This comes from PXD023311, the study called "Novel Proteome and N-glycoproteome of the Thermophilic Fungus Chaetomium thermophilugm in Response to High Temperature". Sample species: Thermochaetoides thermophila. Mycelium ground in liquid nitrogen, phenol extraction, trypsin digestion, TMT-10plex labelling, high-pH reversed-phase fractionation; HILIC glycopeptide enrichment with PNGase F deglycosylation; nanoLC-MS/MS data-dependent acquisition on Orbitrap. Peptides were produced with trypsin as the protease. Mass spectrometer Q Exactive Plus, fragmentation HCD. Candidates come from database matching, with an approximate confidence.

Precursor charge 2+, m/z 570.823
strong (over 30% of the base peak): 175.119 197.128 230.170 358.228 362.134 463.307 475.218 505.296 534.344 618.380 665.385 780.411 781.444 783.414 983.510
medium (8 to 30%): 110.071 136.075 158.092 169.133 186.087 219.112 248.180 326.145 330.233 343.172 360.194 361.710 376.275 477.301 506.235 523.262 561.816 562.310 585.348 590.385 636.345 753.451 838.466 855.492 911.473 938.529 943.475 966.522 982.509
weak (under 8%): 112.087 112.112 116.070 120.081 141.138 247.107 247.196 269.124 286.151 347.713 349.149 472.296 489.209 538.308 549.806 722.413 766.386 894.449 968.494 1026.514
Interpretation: [TMT6plex]-QFLYGQR
How sure: high, 99%
Next best: none found
Mods: a TMT 6/10/11-plex tag on the N-terminus
Molecular formula: C50[13C]4H82N13[15N]O13
Monoisotopic mass: 1139.6290 Da
Matched intensity: 41%
Bonds covered: 6 of 6
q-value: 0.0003
Species: Chaetomium thermophilum
Neutral mass: 1139.631 Da
Order not fixed by the main ion series: none
Ion assignments: 618.380 b3 | 175.119 y1 | 505.296 b2 | 230.170 whole tag | 781.444 b4 | 783.414 y6 | 358.228 b1 | 838.466 b5 | 136.075 imm(Y) | 562.310 precursor-NH3 2+ | 330.233 a1 | 636.345 y5 | 966.522 b6 | 360.194 y3 | 506.235 y4-NH3 | 523.262 y4 | 561.816 precursor-H2O 2+ | 158.092 y1-NH3 | 343.172 y3-NH3 | 590.385 a3 | 753.451 a4 | 477.301 a2 | 938.529 a6 | 120.081 imm(F) | 286.151 y2-NH3 | 112.087 imm(R-NH3) | 766.386 y6-NH3 | 349.149 internal YGQ